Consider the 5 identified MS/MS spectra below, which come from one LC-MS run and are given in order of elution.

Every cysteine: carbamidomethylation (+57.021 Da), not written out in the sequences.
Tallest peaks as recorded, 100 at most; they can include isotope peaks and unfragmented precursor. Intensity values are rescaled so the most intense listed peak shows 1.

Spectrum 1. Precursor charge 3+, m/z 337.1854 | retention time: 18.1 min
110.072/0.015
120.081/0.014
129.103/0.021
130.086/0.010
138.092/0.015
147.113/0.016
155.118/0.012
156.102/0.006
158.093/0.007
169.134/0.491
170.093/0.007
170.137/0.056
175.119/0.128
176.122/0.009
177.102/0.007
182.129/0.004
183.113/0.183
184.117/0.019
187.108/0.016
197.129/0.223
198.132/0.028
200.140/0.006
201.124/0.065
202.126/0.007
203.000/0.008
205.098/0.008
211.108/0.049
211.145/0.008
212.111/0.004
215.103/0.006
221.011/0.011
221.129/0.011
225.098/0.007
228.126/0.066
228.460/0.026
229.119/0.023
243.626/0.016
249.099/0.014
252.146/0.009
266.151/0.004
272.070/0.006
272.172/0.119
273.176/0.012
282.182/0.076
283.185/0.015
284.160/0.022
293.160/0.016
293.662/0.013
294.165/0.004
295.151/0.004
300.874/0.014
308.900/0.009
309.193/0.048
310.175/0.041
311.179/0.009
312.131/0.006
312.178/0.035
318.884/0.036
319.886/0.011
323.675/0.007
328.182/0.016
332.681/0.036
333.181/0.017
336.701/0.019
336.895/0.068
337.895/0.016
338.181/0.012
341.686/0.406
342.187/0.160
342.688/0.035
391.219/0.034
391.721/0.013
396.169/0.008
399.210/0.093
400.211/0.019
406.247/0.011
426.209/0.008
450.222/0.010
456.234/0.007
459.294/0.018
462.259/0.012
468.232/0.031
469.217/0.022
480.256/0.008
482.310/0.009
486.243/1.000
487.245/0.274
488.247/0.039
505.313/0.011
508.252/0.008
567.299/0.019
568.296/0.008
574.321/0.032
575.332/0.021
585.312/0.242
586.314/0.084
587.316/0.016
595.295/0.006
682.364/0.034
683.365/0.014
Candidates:
* Q(+0.98)VVPVSSHR (0.98)
Formula: C43H72N14O14; Calculated monoisotopic mass: 1008.5352 Da; Source protein: Nuclear pore membrane glycoprotein 210 (NUP210, Q8TEM1); Protein's organism: Homo sapiens
Fragment assignments: 110.072 H immonium, 158.093 y1-NH3+, 169.134 VP-CO internal, 170.137 VP-CO internal M+1, 175.119 y1+, 176.122 y1+ M+1, 187.108 VS internal, 197.129 VP internal, 198.132 VP internal M+1, 201.124 a2+, 202.126 a2+ M+1, 211.108 b2-H2O+, 212.111 b2-H2O+ M+1, 225.098 SH internal, 228.126 y6+++, 228.460 y6+++ M+1, 229.119 b2+, 243.626 y4++, 266.151 PVS-H2O internal, 284.160 PVS internal, 293.160 y5++, 293.662 y5++ M+1, 294.165 y2-H2O+, 295.151 y2-NH3+, 310.175 b3-H2O+, 311.179 b3-H2O+ M+1, 312.131 SSH internal, 312.178 y2+, 332.681 y6-H2O++, 333.181 y6-H2O++ M+1, 341.686 y6++, 342.187 y6++ M+1, 342.688 y6++ M+2, 391.219 y7++, 391.721 y7++ M+1, 399.210 y3+, 400.211 y3+ M+1, 468.232 y4-H2O+, 469.217 y4-NH3+, 486.243 y4+, 487.245 y4+ M+1, 488.247 y4+ M+2, 508.252 PVSSH internal, 567.299 y5-H2O+, 585.312 y5+, 586.314 y5+ M+1, 587.316 y5+ M+2, 682.364 y6+, 683.365 y6+ M+1

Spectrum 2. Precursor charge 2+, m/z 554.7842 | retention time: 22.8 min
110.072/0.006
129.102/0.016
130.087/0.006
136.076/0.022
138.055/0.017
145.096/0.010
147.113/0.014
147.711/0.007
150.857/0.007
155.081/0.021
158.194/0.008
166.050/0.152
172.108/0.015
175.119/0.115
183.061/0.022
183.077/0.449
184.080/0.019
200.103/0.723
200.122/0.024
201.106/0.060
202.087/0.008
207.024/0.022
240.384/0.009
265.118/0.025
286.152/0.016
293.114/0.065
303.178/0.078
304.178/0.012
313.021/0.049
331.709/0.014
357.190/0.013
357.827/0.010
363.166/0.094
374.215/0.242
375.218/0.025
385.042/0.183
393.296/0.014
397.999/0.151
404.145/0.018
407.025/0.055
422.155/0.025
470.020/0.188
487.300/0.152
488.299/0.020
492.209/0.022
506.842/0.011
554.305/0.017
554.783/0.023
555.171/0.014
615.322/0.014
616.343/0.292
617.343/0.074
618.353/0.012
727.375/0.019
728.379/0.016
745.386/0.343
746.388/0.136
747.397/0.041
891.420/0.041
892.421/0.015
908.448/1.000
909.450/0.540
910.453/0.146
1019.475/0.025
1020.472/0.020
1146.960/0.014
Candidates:
* AQYEEIARK via the M+1 peak (0.85)
Formula: C48H78N14O16; Calculated monoisotopic mass: 1106.5720 Da; Source protein: Keratin, type II cytoskeletal 73 (KRT73, Q86Y46); Protein's organism: Homo sapiens
Fragment assignments: 129.102 y1-H2O+, 130.087 y1-NH3+, 136.076 Y immonium, 147.113 y1+, 172.108 a2+, 183.077 b2-NH3+, 184.080 b2-NH3+ M+1, 200.103 b2+, 201.106 b2+ M+1, 363.166 b3+, 404.145 YEE-H2O internal, 422.155 YEE internal, 492.209 b4+

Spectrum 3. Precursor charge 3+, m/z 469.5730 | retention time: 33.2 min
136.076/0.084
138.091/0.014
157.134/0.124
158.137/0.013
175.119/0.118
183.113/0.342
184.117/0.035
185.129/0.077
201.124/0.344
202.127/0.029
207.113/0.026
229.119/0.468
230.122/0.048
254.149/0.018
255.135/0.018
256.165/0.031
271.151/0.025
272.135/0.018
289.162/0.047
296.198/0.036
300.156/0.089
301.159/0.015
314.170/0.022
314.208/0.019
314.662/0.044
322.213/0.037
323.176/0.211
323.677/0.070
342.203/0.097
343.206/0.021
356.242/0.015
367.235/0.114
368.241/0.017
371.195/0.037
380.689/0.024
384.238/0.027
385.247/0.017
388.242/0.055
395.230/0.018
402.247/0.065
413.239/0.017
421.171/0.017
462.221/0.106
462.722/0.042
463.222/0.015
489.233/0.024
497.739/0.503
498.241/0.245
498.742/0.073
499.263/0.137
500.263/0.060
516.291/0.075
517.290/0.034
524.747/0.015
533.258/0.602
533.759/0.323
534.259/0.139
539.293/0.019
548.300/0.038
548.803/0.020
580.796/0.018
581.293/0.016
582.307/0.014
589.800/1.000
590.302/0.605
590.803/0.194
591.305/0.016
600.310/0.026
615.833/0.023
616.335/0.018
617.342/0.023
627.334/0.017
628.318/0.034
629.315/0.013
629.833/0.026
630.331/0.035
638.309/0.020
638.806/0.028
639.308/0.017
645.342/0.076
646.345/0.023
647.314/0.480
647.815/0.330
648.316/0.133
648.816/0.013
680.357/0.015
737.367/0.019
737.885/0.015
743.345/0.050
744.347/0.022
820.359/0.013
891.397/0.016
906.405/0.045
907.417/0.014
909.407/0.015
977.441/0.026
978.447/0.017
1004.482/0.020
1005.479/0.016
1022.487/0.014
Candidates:
* LDLAAYDQEGRR (0.99)
Formula: C59H95N19O21; Calculated monoisotopic mass: 1405.6950 Da; Source protein: Nuclear pore membrane glycoprotein 210 (NUP210, Q8TEM1); Protein's organism: Homo sapiens
Fragment assignments: 136.076 Y immonium, 157.134 LA-CO internal, 158.137 LA-CO internal M+1, 175.119 y1+, 185.129 LA internal, 201.124 a2+, 202.127 a2+ M+1, 229.119 b2+, 230.122 b2+ M+1, 256.165 LAA internal, 300.156 DLA internal, 301.159 DLA internal M+1, 314.170 y5-H2O++, 314.208 a3+, 314.662 y5-NH3++, 323.176 y5++, 323.677 y5++ M+1, 342.203 b3+, 343.206 b3+ M+1, 371.195 DLAA internal, 380.689 y6++, 385.247 a4+, 388.242 y3+, 395.230 b4-H2O+, 413.239 b4+, 421.171 AAYD internal, 462.221 y7++, 462.722 y7++ M+1, 463.222 y7++ M+2, 497.739 y8++, 498.241 y8++ M+1, 498.742 y8++ M+2, 524.747 y9-NH3++, 533.258 y9++, 533.759 y9++ M+1, 534.259 y9++ M+2, 580.796 y10-H2O++, 581.293 y10-H2O++ M+1, 589.800 y10++, 590.302 y10++ M+1, 590.803 y10++ M+2, 591.305 y10++ M+3, 627.334 y5-H2O+, 628.318 y5-NH3+, 638.309 y11-H2O++, 638.806 y11-NH3++, 639.308 y11-NH3++ M+1, 645.342 y5+, 646.345 y5+ M+1, 647.314 y11++, 647.815 y11++ M+1, 648.316 y11++ M+2, 648.816 y11++ M+3, 743.345 y6-NH3+, 744.347 y6-NH3+ M+1, 906.405 y7-NH3+, 907.417 y7-NH3+ M+1, 977.441 y8-NH3+, 978.447 y8-NH3+ M+1

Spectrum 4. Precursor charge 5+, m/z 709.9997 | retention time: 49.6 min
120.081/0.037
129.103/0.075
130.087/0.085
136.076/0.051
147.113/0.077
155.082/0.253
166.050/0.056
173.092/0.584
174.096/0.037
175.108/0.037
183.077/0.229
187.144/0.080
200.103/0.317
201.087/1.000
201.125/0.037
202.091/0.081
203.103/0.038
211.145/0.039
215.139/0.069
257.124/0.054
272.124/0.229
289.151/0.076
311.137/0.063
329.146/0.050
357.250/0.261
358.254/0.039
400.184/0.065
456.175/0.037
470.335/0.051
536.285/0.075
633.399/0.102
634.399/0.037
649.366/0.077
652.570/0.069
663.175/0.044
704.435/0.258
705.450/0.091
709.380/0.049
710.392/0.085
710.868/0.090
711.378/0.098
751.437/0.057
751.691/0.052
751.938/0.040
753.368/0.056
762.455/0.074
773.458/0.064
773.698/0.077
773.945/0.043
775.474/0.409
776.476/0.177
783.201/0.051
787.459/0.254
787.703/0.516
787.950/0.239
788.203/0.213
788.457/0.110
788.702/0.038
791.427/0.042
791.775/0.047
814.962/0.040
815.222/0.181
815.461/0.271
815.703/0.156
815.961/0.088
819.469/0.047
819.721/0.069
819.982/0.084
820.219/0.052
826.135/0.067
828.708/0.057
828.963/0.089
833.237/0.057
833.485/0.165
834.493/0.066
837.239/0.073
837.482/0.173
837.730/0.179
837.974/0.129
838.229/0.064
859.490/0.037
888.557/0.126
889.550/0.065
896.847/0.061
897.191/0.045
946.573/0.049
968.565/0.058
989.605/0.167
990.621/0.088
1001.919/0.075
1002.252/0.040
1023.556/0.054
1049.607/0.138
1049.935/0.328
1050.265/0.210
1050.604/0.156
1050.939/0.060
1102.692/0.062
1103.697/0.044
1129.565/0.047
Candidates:
* AEAQGSTTLLVSYRHGHVHLSAKITIAAYLPLK (0.90)
Formula: C161H261N45O45; Calculated monoisotopic mass: 3544.9518 Da; Source protein: Nuclear pore membrane glycoprotein 210 (NUP210, Q8TEM1); Protein's organism: Homo sapiens
Fragment assignments: 129.103 y1-H2O+, 130.087 y1-NH3+, 136.076 Y immonium, 147.113 y1+, 173.092 a2+, 174.096 a2+ M+1, 183.077 b2-H2O+, 201.087 b2+, 202.091 b2+ M+1, 257.124 AQG internal, 272.124 b3+, 311.137 EAQ-H2O internal, 329.146 EAQ internal, 357.250 y3+, 358.254 y3+ M+1, 400.184 b4+, 470.335 y4+, 633.399 y5+, 634.399 y5+ M+1, 704.435 y6+, 775.474 y7+, 776.476 y7+ M+1, 888.557 y8+, 989.605 y9+, 1049.607 y29+++, 1049.935 y29+++ M+1, 1050.265 y29+++ M+2, 1050.604 y29+++ M+3, 1102.692 y10+, 1103.697 y10+ M+1

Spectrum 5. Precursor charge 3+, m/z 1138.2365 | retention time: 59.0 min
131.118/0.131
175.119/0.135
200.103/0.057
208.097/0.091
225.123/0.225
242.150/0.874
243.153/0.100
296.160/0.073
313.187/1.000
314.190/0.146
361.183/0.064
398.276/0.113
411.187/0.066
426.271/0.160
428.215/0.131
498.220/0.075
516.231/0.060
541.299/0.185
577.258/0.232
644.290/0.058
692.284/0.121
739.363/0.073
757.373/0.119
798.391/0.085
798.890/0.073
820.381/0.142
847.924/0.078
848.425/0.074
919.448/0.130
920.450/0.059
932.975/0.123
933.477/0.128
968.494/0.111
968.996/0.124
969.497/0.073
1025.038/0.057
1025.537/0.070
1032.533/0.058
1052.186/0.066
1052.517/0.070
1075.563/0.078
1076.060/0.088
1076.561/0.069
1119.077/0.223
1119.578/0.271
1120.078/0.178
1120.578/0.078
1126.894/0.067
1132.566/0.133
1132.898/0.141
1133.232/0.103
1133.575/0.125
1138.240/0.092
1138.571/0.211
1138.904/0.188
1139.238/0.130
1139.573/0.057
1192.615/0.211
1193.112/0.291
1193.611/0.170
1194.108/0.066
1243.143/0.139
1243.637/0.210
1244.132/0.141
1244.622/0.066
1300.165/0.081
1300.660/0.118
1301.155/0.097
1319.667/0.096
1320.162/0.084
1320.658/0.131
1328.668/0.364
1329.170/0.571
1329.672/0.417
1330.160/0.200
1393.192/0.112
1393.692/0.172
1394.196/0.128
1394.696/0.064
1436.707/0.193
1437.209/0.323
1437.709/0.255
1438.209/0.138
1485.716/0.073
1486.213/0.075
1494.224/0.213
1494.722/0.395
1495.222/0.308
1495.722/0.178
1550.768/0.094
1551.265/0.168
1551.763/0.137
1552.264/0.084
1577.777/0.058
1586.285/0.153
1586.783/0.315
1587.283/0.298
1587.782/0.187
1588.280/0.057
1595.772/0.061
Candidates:
* IQALDSEGNTFSTLAGLVFEWTIVKDSEADR (0.99)
Formula: C151H234N38O52; Calculated monoisotopic mass: 3411.6834 Da; Source protein: Nuclear pore membrane glycoprotein 210 (NUP210, Q8TEM1); Protein's organism: Homo sapiens
Fragment assignments: 175.119 y1+, 200.103 QA internal, 225.123 b2-NH3+, 242.150 b2+, 243.153 b2+ M+1, 296.160 b3-NH3+, 313.187 b3+, 314.190 b3+ M+1, 361.183 y3+, 398.276 a4+, 426.271 b4+, 428.215 QALD internal, 541.299 b5+, 577.258 y5+, 692.284 y6+, 739.363 b7-H2O+, 757.373 b7+, 798.391 y13++, 798.890 y13++ M+1, 820.381 y7+, 847.924 y14++, 848.425 y14++ M+1, 919.448 y8+, 920.450 y8+ M+1, 932.975 y16++, 933.477 y16++ M+1, 968.494 y17++, 968.996 y17++ M+1, 969.497 y17++ M+2, 1025.038 y18++, 1025.537 y18++ M+1, 1032.533 y9+, 1075.563 y19++, 1076.060 y19++ M+1, 1076.561 y19++ M+2, 1119.077 y20++, 1119.578 y20++ M+1, 1120.078 y20++ M+2, 1120.578 y20++ M+3, 1132.566 p-NH3+++, 1132.898 p-NH3+++ M+1, 1133.232 p-NH3+++ M+2, 1133.575 p-NH3+++ M+3, 1138.240 p+++, 1138.571 p+++ M+1, 1138.904 p+++ M+2, 1139.238 p+++ M+3, 1192.615 y21++, 1193.112 y21++ M+1, 1193.611 y21++ M+2, 1194.108 y21++ M+3, 1243.143 y22++, 1243.637 y22++ M+1, 1244.132 y22++ M+2, 1300.165 y23++, 1300.660 y23++ M+1, 1301.155 y23++ M+2, 1319.667 y11+, 1328.668 y24++, 1329.170 y24++ M+1, 1329.672 y24++ M+2, 1393.192 y25++, 1393.692 y25++ M+1, 1394.196 y25++ M+2, 1394.696 y25++ M+3, 1436.707 y26++, 1437.209 y26++ M+1, 1437.709 y26++ M+2, 1438.209 y26++ M+3, 1485.716 y27-NH3++, 1486.213 y27-NH3++ M+1, 1494.224 y27++, 1494.722 y27++ M+1, 1495.222 y27++ M+2, 1495.722 y27++ M+3, 1550.768 y28++, 1551.265 y28++ M+1, 1551.763 y28++ M+2, 1552.264 y28++ M+3, 1577.777 y13-H2O+, 1586.285 y29++, 1586.783 y29++ M+1, 1587.283 y29++ M+2, 1587.782 y29++ M+3, 1595.772 y13+

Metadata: Sample organism: Homo sapiens. Protease: trypsin. The fragments were produced by HCD.